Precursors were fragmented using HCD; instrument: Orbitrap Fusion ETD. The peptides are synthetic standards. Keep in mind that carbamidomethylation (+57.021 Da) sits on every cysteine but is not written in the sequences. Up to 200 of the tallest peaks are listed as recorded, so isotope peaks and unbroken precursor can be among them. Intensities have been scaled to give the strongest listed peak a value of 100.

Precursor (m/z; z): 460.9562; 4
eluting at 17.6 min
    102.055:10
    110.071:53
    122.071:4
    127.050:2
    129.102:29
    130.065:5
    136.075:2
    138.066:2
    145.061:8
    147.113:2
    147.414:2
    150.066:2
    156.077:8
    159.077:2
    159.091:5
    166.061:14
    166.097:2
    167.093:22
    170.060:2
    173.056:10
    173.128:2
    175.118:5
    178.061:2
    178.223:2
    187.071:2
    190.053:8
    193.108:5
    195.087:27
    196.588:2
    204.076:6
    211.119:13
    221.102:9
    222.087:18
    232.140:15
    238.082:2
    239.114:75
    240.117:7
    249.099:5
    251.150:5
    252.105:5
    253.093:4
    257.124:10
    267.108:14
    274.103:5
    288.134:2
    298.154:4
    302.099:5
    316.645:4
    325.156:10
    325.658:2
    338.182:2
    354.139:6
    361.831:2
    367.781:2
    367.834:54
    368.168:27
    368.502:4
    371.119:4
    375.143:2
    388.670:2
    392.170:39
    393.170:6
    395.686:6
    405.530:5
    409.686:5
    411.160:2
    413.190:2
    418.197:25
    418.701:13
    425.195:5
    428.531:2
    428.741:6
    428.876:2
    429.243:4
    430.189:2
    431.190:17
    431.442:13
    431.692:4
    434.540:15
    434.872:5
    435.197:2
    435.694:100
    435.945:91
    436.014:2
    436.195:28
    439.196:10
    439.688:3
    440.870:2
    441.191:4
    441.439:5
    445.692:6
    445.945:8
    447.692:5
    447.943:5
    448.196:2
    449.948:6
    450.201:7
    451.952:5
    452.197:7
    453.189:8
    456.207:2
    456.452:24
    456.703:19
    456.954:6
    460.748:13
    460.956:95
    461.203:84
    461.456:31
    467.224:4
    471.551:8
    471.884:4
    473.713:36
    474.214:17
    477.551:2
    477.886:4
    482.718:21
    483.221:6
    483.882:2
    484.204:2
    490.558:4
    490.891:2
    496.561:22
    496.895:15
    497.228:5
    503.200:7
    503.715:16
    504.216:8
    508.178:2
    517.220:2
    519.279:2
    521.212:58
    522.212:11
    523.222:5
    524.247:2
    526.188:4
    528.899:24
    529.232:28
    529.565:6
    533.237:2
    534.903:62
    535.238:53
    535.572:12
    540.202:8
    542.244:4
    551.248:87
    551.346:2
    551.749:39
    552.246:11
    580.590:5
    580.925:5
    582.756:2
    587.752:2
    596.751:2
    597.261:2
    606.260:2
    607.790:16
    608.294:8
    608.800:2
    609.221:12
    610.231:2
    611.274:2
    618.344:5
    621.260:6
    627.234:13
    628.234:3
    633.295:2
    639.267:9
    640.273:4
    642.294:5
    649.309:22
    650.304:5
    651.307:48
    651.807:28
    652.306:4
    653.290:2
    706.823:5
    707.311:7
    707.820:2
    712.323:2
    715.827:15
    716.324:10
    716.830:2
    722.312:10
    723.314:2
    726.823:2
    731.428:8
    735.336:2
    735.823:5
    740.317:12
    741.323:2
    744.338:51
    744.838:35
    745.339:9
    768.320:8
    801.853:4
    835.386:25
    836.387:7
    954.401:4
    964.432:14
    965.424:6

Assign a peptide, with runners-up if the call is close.
THN[+0.9840]GESLHEWKECGR
Confidence: high, 98%

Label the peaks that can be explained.
E immonium at 102.055, H immonium at 110.071, int N[+0.9840]G-CO at 145.061, int GE-CO at 159.077, W immonium at 159.091, int N[+0.9840]G at 173.056, y1+ at 175.118, int GE at 187.071, y3++ at 196.588, a2+ at 211.119, b2-H2O+ at 221.102, y2+ at 232.140, b2+ at 239.114, b2+ isotope at 240.117, int HE-H2O at 249.099, int LH at 251.150, y4-H2O++ at 252.105, int HN[+0.9840] at 253.093, int HE at 267.108, int GES at 274.103, int N[+0.9840]GE at 302.099, y5-NH3++ at 316.645, y5++ at 325.156, y5++ isotope at 325.658, int SLH at 338.182, b3+ at 354.139, y8+++ at 367.834, y8+++ isotope at 368.168, y8+++ 2nd isotope at 368.502, y3-NH3+ at 375.143, y3+ at 392.170, y3+ isotope at 393.170, y9+++ at 405.530, y6-NH3++ at 409.686, b4+ at 411.160, y6++ at 418.197, y6++ isotope at 418.701, b8-H2O++ at 430.189, y10+++ at 434.540, y10+++ isotope at 434.872, y14++++ at 435.694, y14++++ isotope at 435.945, y14++++ 2nd isotope at 436.195, b8++ at 439.196, b11+++ at 440.870, int HEW at 453.189, p-H2O++++ at 456.452, p-NH3++++ at 456.703, p-NH3++++ isotope at 456.954, p++++ at 460.956, p++++ isotope at 461.203, p++++ 2nd isotope at 461.456, int ESLH at 467.224, y7-H2O++ at 473.713, y7-H2O++ isotope at 474.214, y11+++ at 477.551, y11+++ isotope at 477.886, y7++ at 482.718, y7++ isotope at 483.221, b12+++ at 483.882, y12+++ at 496.561, y12+++ isotope at 496.895, y12+++ 2nd isotope at 497.228, y4-H2O+ at 503.200, b9++ at 503.715, b9++ isotope at 504.216, y4+ at 521.212, y4+ isotope at 522.212, y4+ 2nd isotope at 523.222, y13+++ at 534.903, y13+++ isotope at 535.238, y13+++ 2nd isotope at 535.572, b5+ at 540.202, y8-H2O++ at 542.244, y8++ at 551.248, y8++ isotope at 551.749, y8++ 2nd isotope at 552.246, y14+++ at 580.590, y14+++ isotope at 580.925, b10-H2O++ at 587.752, b10++ at 596.751, b10++ isotope at 597.261, y9++ at 607.790, y9++ isotope at 608.294, y9++ 2nd isotope at 608.800, b6-H2O+ at 609.221, b6-H2O+ isotope at 610.231, b6+ at 627.234, b6+ isotope at 628.234, y10-H2O++ at 642.294, y5+ at 649.309, y5+ isotope at 650.304, y10++ at 651.307, y10++ isotope at 651.807, y10++ 2nd isotope at 652.306, y11-H2O++ at 706.823, y11-NH3++ at 707.311, y11-NH3++ isotope at 707.820, a7+ at 712.323, y11++ at 715.827, y11++ isotope at 716.324, y11++ 2nd isotope at 716.830, b7-H2O+ at 722.312, b7-H2O+ isotope at 723.314, y12-H2O++ at 735.336, y12-NH3++ at 735.823, b7+ at 740.317, b7+ isotope at 741.323, y12++ at 744.338, y12++ isotope at 744.838, y12++ 2nd isotope at 745.339, y13++ at 801.853, y6+ at 835.386, y6+ isotope at 836.387, y7+ at 964.432, y7+ isotope at 965.424